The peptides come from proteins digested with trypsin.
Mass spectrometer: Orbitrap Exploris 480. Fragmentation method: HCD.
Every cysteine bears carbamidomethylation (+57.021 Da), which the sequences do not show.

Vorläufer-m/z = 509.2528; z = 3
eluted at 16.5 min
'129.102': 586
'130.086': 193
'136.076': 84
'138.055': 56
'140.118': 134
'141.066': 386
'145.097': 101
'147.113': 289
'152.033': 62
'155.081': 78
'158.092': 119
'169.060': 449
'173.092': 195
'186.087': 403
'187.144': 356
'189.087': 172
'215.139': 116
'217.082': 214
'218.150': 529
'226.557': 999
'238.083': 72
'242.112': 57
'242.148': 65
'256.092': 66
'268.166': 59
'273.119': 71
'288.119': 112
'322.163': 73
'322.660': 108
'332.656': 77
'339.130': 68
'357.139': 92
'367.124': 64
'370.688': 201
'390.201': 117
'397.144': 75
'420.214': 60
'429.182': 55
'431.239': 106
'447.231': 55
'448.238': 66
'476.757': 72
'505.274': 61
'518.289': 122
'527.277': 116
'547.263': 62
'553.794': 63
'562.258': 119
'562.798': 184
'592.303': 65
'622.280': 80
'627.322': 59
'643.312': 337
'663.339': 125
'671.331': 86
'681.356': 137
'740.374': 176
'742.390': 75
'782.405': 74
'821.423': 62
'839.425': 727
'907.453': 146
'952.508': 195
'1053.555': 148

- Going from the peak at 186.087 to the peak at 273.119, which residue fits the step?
  For a gap of 87.032, the match is serine (S), with residue mass 87.032.

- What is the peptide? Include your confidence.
  * ANSEATLGTYKGDAK (confidence 0.99)

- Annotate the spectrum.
  129.102 -> y1-H2O; 130.086 -> y1-NH3; 136.076 -> immonium Y; 145.097 -> int AT-CO; 147.113 -> y1; 155.081 -> int AT-H2O; 158.092 -> a2; 169.060 -> b2-NH3; 173.092 -> int AT; 186.087 -> b2; 187.144 -> int TL-CO; 189.087 -> int SE-CO; 215.139 -> int TL; 217.082 -> int SE; 218.150 -> y2; 256.092 -> b3-NH3; 273.119 -> b3; 288.119 -> int SEA; 390.201 -> y4; 420.214 -> y8 2+; 476.757 -> y9 2+; 518.289 -> y5; 527.277 -> y10 2+; 553.794 -> y11-H2O 2+; 562.798 -> y11 2+; 627.322 -> y12 2+; 663.339 -> y6-H2O; 681.356 -> y6; 782.405 -> y7; 839.425 -> y8; 952.508 -> y9; 1053.555 -> y10

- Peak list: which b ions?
  b2 and b3.